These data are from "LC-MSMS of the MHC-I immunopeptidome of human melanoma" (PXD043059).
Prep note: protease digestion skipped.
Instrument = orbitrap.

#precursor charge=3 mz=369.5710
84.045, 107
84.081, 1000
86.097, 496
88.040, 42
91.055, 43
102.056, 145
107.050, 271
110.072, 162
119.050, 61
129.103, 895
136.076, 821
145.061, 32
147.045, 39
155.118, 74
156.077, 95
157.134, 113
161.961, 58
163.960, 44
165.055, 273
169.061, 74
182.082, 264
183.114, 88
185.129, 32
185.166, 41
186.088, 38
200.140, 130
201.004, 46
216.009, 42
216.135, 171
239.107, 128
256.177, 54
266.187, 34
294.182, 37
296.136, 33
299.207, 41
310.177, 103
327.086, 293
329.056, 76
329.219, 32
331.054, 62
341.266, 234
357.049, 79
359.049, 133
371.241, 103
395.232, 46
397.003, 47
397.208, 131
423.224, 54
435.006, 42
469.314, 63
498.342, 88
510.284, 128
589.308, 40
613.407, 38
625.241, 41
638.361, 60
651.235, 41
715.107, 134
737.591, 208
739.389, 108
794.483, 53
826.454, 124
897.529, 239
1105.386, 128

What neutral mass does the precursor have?
The m/z less the proton mass (1.00728), all multiplied by 3, is 1105.691 Da.

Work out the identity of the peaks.
84.081 imm K-NH3, 136.076 imm Y, 86.097 imm L/I, 182.082 y1, 397.208 y3, 200.140 b2, 510.284 y4, 310.177 y2, 183.114 b2-NH3, 498.342 b5, 794.483 y7, 299.207 b6²⁺, 329.219 internal-LSK

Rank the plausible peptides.
#1 KALGKVLSKY, 0.99